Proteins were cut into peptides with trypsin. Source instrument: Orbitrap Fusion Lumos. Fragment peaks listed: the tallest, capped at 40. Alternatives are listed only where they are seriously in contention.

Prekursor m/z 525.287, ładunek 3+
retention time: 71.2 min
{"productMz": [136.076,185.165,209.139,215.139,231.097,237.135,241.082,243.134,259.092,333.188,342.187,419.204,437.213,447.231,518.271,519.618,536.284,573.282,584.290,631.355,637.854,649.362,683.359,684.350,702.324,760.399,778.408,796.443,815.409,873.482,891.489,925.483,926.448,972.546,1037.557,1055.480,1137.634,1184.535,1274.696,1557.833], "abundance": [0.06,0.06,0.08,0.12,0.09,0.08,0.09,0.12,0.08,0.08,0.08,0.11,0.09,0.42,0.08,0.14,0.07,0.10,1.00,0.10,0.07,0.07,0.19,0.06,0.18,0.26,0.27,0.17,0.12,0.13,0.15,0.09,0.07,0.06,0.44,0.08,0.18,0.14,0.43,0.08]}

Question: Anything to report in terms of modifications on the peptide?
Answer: Modifications to report: none.

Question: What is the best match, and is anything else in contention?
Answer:
#1 EGIHVLEIVHNTGR, probability 0.99

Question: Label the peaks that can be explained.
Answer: 209.14 = int HV-28, 215.14 = int LE-28, 237.14 = int HV, 243.13 = int LE, 333.19 = y3, 342.19 = y6(2+), 419.20 = b4-18, 437.21 = b4, 447.23 = y4, 518.27 = b5-18, 519.62 = p-17(3+), 536.28 = b5, 584.29 = y5, 631.36 = b6-18, 637.85 = y11(2+), 649.36 = b6, 683.36 = y6, 760.40 = b7-18, 778.41 = b7, 796.44 = y7, 873.48 = b8-18, 891.49 = b8, 925.48 = y8, 972.55 = b9-18, 1137.63 = y10, 1274.70 = y11

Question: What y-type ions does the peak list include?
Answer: y3, y4, y5, y6, y7, y8, y10 and y11.

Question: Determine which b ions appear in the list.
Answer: b4, b5, b6, b7 and b8.